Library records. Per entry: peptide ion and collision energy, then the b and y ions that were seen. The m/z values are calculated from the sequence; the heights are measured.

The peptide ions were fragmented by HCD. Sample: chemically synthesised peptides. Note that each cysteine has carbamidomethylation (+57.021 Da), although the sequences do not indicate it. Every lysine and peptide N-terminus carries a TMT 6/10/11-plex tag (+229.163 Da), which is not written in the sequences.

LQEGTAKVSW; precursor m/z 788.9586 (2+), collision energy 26
peak 593.863 I=50 <b7 2+>; peak 643.398 I=100 <b8 2+>; peak 686.914 I=100 <b9 2+>
peak 977.562 I=50 <y7>; peak 1234.663 I=50 <y9>

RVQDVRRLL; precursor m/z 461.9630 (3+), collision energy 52
peak 132.102 I=35 <y1>; peak 193.639 I=42 <b1 2+>; peak 243.174 I=5 <b2 2+>
peak 245.186 I=8 <y2>; peak 307.203 I=14 <b3 2+>; peak 328.732 I=93 <y5 2+>
peak 364.716 I=100 <b4 2+>; peak 386.271 I=45 <b1>; peak 401.287 I=43 <y3>
peak 485.340 I=43 <b2>; peak 492.301 I=16 <b6 2+>; peak 613.398 I=17 <b3>
peak 656.457 I=26 <y5>; peak 728.425 I=26 <b4>; peak 827.494 I=5 <b5>

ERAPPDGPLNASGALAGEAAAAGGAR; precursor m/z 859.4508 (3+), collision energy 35
peak 175.119 I=7 <y1>; peak 258.161 I=2 <b2 2+>; peak 293.679 I=1 <b3 2+>
peak 303.178 I=1 <y3>; peak 359.213 I=2 <b1>; peak 360.199 I=3 <y4>
peak 390.732 I=2 <b5 2+>; peak 431.236 I=4 <y5>; peak 448.245 I=100 <b6 2+>
peak 476.756 I=6 <b7 2+>; peak 502.273 I=6 <y6>; peak 515.314 I=4 <b2>
peak 525.282 I=10 <b8 2+>; peak 573.310 I=8 <y7>; peak 581.825 I=13 <b9 2+>
peak 586.351 I=5 <b3>; peak 638.846 I=32 <b10 2+>; peak 644.347 I=17 <y8>
peak 674.365 I=19 <b11 2+>; peak 717.881 I=13 <b12 2+>; peak 746.391 I=27 <b13 2+>
peak 764.397 I=2 <y18 2+>; peak 773.390 I=10 <y9>; peak 781.910 I=37 <b14 2+>
peak 830.411 I=41 <y10>; peak 838.452 I=24 <b15 2+>; peak 841.434 I=2 <y20 2+>
peak 873.970 I=11 <b16 2+>; peak 895.484 I=29 <b6>; peak 901.449 I=46 <y11>
peak 952.505 I=5 <b7>; peak 967.003 I=6 <b18 2+>; peak 996.001 I=5 <y23 2+>
peak 1002.521 I=4 <b19 2+>; peak 1014.533 I=22 <y12>; peak 1038.040 I=2 <b20 2+>
peak 1073.558 I=2 <b21 2+>; peak 1085.570 I=7 <y13>; peak 1109.570 I=3 <y25 2+>
peak 1142.591 I=20 <y14>; peak 1162.642 I=4 <b9>; peak 1201.617 I=2 <b25 2+>
peak 1229.623 I=25 <y15>; peak 1276.685 I=2 <b10>; peak 1300.660 I=10 <y16>
peak 1347.722 I=2 <b11>; peak 1414.703 I=8 <y17>; peak 1527.787 I=2 <y18>
peak 1562.812 I=2 <b14>; peak 1681.862 I=16 <y20>

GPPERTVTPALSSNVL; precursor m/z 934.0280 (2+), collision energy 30
peak 231.170 I=4 <y2>; peak 287.192 I=9 <b1>; peak 534.306 I=3 <b8 2+>
peak 610.340 I=3 <b4>; peak 618.351 I=10 <b10 2+>; peak 674.893 I=20 <b11 2+>
peak 718.409 I=19 <b12 2+>; peak 761.925 I=22 <b13 2+>; peak 790.936 I=2 <y15 2+>
peak 800.451 I=5 <y8>; peak 818.946 I=100 <b14 2+>; peak 868.481 I=50 <b15 2+>
peak 901.499 I=1 <y9>; peak 966.557 I=4 <b7>; peak 1067.605 I=9 <b8>
peak 1235.695 I=4 <b10>; peak 1257.716 I=1 <y12>; peak 1348.779 I=5 <b11>
peak 1435.811 I=3 <b12>; peak 1522.843 I=2 <b13>; peak 1580.864 I=2 <y15>
peak 1636.886 I=2 <b14>

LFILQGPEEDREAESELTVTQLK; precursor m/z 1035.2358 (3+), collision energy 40
peak 343.254 I=94 <b1>; peak 376.276 I=73 <y1>; peak 489.360 I=29 <y2>
peak 490.323 I=100 <b2>; peak 603.407 I=66 <b3>; peak 617.418 I=17 <y3>
peak 716.491 I=36 <b4>; peak 718.466 I=34 <y4>; peak 817.534 I=14 <y5>
peak 844.549 I=33 <b5>; peak 866.986 I=16 <y13 2+>; peak 901.571 I=14 <b6>
peak 918.582 I=11 <y6>; peak 924.499 I=4 <y14 2+>; peak 1031.666 I=4 <y7>
peak 1037.021 I=7 <b16 2+>; peak 1093.562 I=6 <b17 2+>; peak 1127.666 I=4 <b8>
peak 1130.579 I=11 <y18 2+>; peak 1144.086 I=6 <b18 2+>; peak 1194.608 I=6 <y19 2+>
peak 1247.741 I=9 <y9>; peak 1256.709 I=4 <b9>; peak 1307.692 I=7 <y21 2+>
peak 1371.736 I=6 <b10>; peak 1381.226 I=7 <y22 2+>

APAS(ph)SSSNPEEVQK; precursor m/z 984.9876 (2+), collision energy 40
peak 301.207 I=100 <b1>; peak 376.276 I=68 <y1>; peak 398.260 I=10 <b2>
peak 469.297 I=14 <b3>; peak 504.334 I=47 <y2>; peak 603.403 I=33 <y3>
peak 732.445 I=20 <y4>; peak 861.488 I=8 <y5>; peak 958.541 I=61 <y6>
peak 1072.584 I=9 <y7>; peak 1159.616 I=6 <y8>

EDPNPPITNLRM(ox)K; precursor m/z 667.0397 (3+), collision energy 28
peak 359.213 I=12 <b1>; peak 474.240 I=100 <b2>; peak 657.892 I=12 <y9 2+>
peak 685.335 I=18 <b4>; peak 763.440 I=35 <y11 2+>

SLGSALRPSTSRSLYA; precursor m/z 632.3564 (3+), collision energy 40
peak 253.118 I=43 <y2>; peak 317.202 I=32 <b1>; peak 430.286 I=16 <b2>
peak 457.785 I=61 <b7 2+>; peak 487.308 I=26 <b3>; peak 491.254 I=8 <y9 2+>
peak 506.311 I=5 <b8 2+>; peak 549.827 I=10 <b9 2+>; peak 574.340 I=63 <b4>
peak 600.351 I=16 <b10 2+>; peak 643.867 I=12 <b11 2+>; peak 645.377 I=100 <b5>
peak 696.367 I=10 <y6>; peak 704.881 I=5 <y13 2+>; peak 733.392 I=17 <y14 2+>
peak 758.461 I=27 <b6>; peak 789.934 I=10 <y15 2+>; peak 797.415 I=15 <y7>
peak 884.447 I=17 <y8>; peak 981.500 I=96 <y9>

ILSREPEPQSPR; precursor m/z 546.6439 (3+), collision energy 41
peak 175.119 I=24 <y1>; peak 272.172 I=20 <y2>; peak 292.661 I=11 <y5 2+>
peak 343.254 I=32 <b1>; peak 350.239 I=30 <b4 2+>; peak 359.204 I=12 <y3>
peak 405.709 I=2 <y7 2+>; peak 414.761 I=15 <b5 2+>; peak 456.338 I=30 <b2>
peak 463.287 I=6 <b6 2+>; peak 470.230 I=5 <y8 2+>; peak 487.262 I=9 <y4>
peak 527.808 I=42 <b7 2+>; peak 543.370 I=17 <b3>; peak 548.281 I=2 <y9 2+>
peak 576.335 I=8 <b8 2+>; peak 584.315 I=100 <y5>; peak 591.797 I=3 <y10 2+>
peak 640.364 I=15 <b9 2+>; peak 648.339 I=7 <y11 2+>; peak 683.880 I=4 <b10 2+>
peak 699.471 I=1 <b4>; peak 713.358 I=8 <y6>; peak 810.410 I=41 <y7>
peak 939.453 I=7 <y8>; peak 1054.609 I=2 <b7>

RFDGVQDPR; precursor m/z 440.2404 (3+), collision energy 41
peak 175.119 I=46 <y1>; peak 193.639 I=14 <b1 2+>; peak 267.173 I=3 <b2 2+>
peak 272.172 I=100 <y2>; peak 324.687 I=87 <b3 2+>; peak 353.198 I=9 <b4 2+>
peak 386.271 I=3 <b1>; peak 402.732 I=1 <b5 2+>; peak 466.761 I=4 <b6 2+>
peak 524.275 I=3 <b7 2+>; peak 533.340 I=1 <b2>; peak 648.367 I=3 <b3>
peak 671.347 I=3 <y6>; peak 705.388 I=2 <b4>; peak 804.457 I=1 <b5>

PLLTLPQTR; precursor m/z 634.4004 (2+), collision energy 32
peak 175.119 I=100 <y1>; peak 276.167 I=10 <y2>; peak 327.223 I=1 <b1>
peak 358.208 I=2 <y6 2+>; peak 440.307 I=24 <b2>; peak 501.278 I=20 <y4>
peak 553.391 I=27 <b3>; peak 614.362 I=10 <y5>; peak 654.439 I=38 <b4>
peak 715.410 I=32 <y6>; peak 767.523 I=55 <b5>; peak 828.494 I=28 <y7>
peak 941.578 I=16 <y8>; peak 992.634 I=10 <b7>